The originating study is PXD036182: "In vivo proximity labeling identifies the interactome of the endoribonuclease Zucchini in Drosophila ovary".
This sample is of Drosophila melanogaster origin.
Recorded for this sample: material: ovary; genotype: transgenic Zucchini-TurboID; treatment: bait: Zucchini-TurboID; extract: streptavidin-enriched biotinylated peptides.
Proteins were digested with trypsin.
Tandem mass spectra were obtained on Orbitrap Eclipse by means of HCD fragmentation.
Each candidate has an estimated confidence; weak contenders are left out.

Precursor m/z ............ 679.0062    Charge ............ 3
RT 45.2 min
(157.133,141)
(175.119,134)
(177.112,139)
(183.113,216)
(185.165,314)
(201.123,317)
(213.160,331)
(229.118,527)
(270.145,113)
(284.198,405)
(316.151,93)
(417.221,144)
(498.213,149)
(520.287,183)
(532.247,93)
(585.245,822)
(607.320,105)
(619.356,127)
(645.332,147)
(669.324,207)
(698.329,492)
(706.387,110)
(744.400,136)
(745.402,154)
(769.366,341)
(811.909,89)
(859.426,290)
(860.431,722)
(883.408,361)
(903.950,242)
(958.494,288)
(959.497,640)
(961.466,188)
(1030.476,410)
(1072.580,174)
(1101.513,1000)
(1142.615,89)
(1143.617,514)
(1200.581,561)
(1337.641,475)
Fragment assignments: y1 +R at 175.119 | y3 +C[Carbamidomethyl]Y at 498.213 | y4 +S at 585.245 | y5 +L at 698.329 | y6 +A at 769.366 | y7 +N at 883.408 | y8 +F at 1030.476 | y9 +A at 1101.513 | y10 +V at 1200.581 | y11 +H at 1337.641 | y11^2 at 669.324 | y14^2 +ATL at 811.909 | y15^2 +P at 860.431 | y16^2 +S at 903.950 | y17^2 +D at 961.466 | b2 +LD at 229.118 | b3 +S at 316.151 | a2 at 201.123 | internal-PAT at 270.145 | internal-PATLH at 520.287 | internal-PATLHV at 619.356
Potential peptides: {"LDSPATLHVAFNALSC[Carbamidomethyl]YR": "high"}
Modified residues: carbamidomethylation on C16
Monoisotopic mass: 2033.9993 Da
Mass error: -1.2 ppm
Cleavages seen: 14 of 17
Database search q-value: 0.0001
Observed mass: 2033.997 Da